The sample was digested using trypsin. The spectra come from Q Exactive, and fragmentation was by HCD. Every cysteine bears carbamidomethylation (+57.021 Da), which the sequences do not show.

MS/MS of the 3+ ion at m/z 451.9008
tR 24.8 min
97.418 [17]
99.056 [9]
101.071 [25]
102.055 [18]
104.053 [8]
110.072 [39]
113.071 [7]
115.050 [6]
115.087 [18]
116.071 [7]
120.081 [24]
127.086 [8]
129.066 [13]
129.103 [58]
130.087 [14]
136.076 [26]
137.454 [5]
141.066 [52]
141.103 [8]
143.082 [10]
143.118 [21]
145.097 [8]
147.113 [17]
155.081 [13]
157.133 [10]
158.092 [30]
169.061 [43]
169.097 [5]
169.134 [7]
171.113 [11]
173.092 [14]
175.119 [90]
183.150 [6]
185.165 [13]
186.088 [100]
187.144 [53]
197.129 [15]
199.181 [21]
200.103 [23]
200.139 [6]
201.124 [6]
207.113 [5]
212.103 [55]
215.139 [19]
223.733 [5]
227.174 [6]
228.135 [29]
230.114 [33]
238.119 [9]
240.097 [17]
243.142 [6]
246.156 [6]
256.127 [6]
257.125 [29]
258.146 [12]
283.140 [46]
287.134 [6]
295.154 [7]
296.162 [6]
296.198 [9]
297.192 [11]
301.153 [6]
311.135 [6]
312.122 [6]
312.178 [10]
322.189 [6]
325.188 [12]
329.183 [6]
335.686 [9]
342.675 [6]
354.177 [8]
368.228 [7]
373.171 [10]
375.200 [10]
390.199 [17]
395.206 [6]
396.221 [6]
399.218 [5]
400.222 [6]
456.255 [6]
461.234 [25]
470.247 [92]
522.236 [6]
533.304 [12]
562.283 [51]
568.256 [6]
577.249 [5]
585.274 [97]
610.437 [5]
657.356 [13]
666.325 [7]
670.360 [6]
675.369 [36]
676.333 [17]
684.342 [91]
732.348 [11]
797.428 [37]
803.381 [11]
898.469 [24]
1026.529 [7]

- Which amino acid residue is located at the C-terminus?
  Arginine, symbol R.

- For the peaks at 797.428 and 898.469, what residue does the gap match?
  With a residue mass of 101.048, threonine (T) matches the gap of 101.041.

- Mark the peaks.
  110.07 = imm(H); 158.09 = a2; 169.06 = b2-NH3; 175.12 = y1; 186.09 = b2; 200.10 = int. AAG; 212.10 = int. GAT-H2O; 230.11 = int. GAT; 240.10 = b3-NH3; 257.13 = b3; 295.15 = y2-NH3; 301.15 = int. AGAT; 311.14 = b4-NH3; 312.18 = y2; 342.68 = y6++; 373.17 = int. VDGT; 399.22 = y7++; 470.25 = y4; 585.27 = y5; 684.34 = y6; 797.43 = y7; 898.47 = y8; 1026.53 = y10

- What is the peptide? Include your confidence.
  ANAAGATLVDGTHR
Confidence in the match: high, 99%
Other candidates: none close

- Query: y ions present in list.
  y1, y2, y4, y5, y6, y7, y8 and y10.

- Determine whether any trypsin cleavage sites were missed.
  The peptide contains none.

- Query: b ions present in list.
  b2 and b3.

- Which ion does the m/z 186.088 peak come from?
  The ion b2 accounts for m/z 186.088: the first 2 residues (AN), charge 1+.